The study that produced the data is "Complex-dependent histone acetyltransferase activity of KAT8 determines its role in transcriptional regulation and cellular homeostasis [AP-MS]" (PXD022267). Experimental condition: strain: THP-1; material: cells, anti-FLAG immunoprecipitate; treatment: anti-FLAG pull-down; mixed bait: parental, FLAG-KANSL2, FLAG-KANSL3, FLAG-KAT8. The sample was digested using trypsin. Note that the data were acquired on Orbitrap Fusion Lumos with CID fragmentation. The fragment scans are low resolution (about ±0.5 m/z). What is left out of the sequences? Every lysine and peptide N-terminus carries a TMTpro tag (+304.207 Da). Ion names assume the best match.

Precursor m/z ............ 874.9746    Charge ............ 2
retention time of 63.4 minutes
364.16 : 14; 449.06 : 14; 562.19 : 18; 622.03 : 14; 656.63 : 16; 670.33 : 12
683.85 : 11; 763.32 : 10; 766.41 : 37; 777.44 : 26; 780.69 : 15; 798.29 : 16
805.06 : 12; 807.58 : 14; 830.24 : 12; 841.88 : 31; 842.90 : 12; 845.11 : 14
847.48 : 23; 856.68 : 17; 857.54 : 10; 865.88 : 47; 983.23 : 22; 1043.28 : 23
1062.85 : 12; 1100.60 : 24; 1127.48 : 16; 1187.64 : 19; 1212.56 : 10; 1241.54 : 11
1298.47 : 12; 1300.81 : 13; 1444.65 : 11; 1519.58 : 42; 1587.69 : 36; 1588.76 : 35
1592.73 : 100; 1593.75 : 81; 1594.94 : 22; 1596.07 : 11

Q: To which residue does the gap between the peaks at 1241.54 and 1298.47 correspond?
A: The two peaks differ by 56.93; this matches glycine (G), residue mass 57.02.

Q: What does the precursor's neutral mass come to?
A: The expression (m/z − 1.00728) × 2 evaluates to 1747.935 Da.

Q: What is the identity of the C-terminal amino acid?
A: Lysine, written K.

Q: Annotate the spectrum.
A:
* 622.03 = y4
* 766.41 = y6 +GS
* 1043.28 = y9 +GGY
* 1100.60 = y10 +G
* 1187.64 = y11 +S
* 1300.81 = y12 +I
* 449.06 = b2 +GS
* 562.19 = b3 +I
* 763.32 = b6 +SGG
* 983.23 = b8 +GY
* 1127.48 = b10 +GS
* 1241.54 = b12 +GG
* 1298.47 = b13 +G
* 865.88 = precursor-H2O(2+)

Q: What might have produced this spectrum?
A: GSISGGGYGSGGGK, probability 0.99